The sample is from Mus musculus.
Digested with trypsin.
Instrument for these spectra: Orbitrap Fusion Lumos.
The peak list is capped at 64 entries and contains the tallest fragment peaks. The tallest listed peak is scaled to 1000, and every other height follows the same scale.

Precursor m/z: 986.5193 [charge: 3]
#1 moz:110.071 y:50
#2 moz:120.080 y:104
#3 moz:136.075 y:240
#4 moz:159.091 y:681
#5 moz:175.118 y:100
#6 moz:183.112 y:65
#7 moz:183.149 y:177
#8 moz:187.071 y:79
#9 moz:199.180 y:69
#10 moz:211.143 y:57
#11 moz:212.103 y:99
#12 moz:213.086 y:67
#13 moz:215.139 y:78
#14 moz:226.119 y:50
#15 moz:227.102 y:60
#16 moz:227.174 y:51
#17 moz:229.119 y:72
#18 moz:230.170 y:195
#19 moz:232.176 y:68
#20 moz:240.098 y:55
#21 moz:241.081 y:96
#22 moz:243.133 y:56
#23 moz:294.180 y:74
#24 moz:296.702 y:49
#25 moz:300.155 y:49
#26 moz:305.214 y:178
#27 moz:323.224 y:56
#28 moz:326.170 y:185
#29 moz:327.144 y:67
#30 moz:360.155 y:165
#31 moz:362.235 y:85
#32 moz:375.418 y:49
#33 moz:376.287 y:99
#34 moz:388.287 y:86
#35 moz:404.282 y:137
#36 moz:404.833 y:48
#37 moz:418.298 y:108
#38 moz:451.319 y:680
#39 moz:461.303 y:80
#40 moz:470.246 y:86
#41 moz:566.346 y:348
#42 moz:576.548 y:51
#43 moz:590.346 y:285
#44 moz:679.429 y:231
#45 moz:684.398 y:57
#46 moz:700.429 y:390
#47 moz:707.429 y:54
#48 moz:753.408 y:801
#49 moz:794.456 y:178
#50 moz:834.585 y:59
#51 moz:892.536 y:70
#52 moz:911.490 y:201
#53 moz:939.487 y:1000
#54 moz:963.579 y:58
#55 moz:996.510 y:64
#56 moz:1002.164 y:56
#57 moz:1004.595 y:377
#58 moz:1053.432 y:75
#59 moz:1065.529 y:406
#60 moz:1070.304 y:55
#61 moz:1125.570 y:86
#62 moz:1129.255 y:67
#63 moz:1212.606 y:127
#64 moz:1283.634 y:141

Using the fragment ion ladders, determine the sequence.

A precursor at m/z 986.5193 with charge 3+ means a neutral mass of 2956.536 Da.

y series read C-terminus first; origin at water plus a proton (19.018):
y1 451.319: +432.301 = K(+304.21)
y2 566.346: +115.027 = D
y3 679.429: +113.083 = L/I
y4 794.456: +115.027 = D
y6 1004.595: +210.139 = possibly L/I + P
The last y ion falls 1952.95 short of MH+, which corresponds to a gap, left open

b ladder as read from the N-terminus, with a proton (1.007) as the base:
b1 404.282: +403.275 = V with the terminal +304.21
b2 461.303: +57.021 = G
b3 590.346: +129.043 = E
b4 753.408: +163.062 = Y
b5 939.487: +186.079 = W
b6 1125.570: +186.083 = W
b7 1212.606: +87.036 = S
b8 1283.634: +71.028 = A

Between the cleavages of b 1283.634 and y 1004.595, by the precursor mass: 670.32 = a gap, left open

The steps fix [+304.2071]-VGEYWWSA{670.32}{210.139}DLDK[+304.2071], where a mass stands for residues that they leave open. L is written for L/I.

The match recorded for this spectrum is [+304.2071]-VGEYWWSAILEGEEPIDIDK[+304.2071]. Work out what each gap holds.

670.32 = ILEGEE (calculated 670.317)
210.139 = PI (calculated 210.137)
Peptide mass: 2956.536 Da (calculated).

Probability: 99%
Ions assigned:
939.487: b5
753.408: b4
159.091: immonium W
451.319: y1
1004.595: y6
566.346: y2
590.346: b3
136.075: immonium Y
679.429: y3
911.490: a5
326.170: internal-PID
305.214: cleaved tag
794.456: y4
183.149: internal-PI-28
1283.634: b8
404.282: b1
1212.606: b7
376.287: a1
1125.570: b6
461.303: b2
187.071: internal-GE
215.139: internal-LE-28
229.119: internal-ID
199.180: internal-IL-28
227.102: internal-EP
211.143: internal-PI
243.133: internal-LE
227.174: internal-IL
300.155: internal-LEG